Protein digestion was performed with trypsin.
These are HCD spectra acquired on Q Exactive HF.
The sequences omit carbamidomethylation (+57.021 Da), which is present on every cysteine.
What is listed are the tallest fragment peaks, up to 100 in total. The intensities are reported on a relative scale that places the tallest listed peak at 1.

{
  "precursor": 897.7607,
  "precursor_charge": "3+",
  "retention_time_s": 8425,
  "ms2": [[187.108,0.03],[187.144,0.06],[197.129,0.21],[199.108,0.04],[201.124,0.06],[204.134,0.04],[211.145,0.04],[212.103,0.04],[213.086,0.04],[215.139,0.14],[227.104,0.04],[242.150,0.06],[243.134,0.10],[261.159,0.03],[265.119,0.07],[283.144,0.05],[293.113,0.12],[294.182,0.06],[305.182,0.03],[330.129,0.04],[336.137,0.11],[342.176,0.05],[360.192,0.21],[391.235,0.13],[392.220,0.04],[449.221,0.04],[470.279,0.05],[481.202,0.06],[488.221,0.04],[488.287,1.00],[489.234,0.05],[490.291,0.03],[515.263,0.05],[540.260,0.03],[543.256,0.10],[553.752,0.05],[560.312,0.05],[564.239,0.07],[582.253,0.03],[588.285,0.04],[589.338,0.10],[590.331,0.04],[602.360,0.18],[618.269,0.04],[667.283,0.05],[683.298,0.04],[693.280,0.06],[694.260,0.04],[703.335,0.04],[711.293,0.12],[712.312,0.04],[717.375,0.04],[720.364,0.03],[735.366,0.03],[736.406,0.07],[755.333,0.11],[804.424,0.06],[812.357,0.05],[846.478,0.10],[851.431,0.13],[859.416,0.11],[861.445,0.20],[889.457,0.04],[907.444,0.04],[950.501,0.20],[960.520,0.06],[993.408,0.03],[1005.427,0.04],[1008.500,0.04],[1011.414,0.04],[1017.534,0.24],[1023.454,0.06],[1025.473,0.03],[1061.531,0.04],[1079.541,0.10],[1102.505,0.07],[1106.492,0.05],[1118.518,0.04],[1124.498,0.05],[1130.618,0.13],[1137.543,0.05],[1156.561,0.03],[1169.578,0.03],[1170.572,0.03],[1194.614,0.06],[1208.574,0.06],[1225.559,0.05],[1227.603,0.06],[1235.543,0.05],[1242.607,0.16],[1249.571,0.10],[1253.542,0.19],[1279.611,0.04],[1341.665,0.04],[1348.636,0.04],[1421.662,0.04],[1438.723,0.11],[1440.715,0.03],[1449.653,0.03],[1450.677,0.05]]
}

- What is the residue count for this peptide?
  It has 23 residues.

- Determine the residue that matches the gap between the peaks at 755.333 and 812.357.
  Gap 57.024: glycine (G), residue mass 57.021.

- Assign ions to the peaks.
  - 294.182: y_2 +FK
- 391.235: y_3 +P
- 488.287: y_4 +P
- 589.338: y_5 +T
- 736.406: y_6 +F
- 851.431: y_7 +D
- 950.501: y_8 +V
- 1079.541: y_9 +E
- 1242.607: y_10 +Y
- 1341.665: y_11 +V
- 1438.723: y_12 +P
- 243.134: b_2 +IE
- 543.256: b_4 +YH
- 755.333: b_6 +PN(deam)
- 812.357: b_7 +G
- 1023.454: b_9 +PN
- 1124.498: b_10 +T
- 1253.542: b_11 +E
- 1449.653: b_13 +PV
- 1102.505: b_19++
- 470.279: y_4-H2O
- 360.192: y_6-NH3++
- 1061.531: y_9-H2O
- 1106.492: b_10-H2O
- 553.752: b_10-H2O++
- 1235.543: b_11-H2O
- 618.269: b_11-H2O++
- 667.283: b_12-NH3++
- 215.139: a_2
- 515.263: a_4
- 1421.662: a_13
- 197.129: internal-PV
- 199.108: internal-TP
- 212.103: internal-PN
- 213.086: internal-PN(deam)
- 227.104: internal-EP
- 265.119: internal-EY-CO
- 293.113: internal-EY
- 481.202: internal-PN(deam)GPN
- 489.234: internal-EPVY
- 582.253: internal-PN(deam)GPNT

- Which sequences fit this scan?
  IEYHPN(deam)GPNTEPVYEVDFTPPFK [high]

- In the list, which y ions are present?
  y2, y3, y4, y5, y6, y7, y8, y9, y10, y11 and y12.

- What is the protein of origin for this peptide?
  Lysine--tRNA ligase (kars-1, Q22099, Caenorhabditis elegans), residues 350 to 372.

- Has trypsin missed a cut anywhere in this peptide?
  None.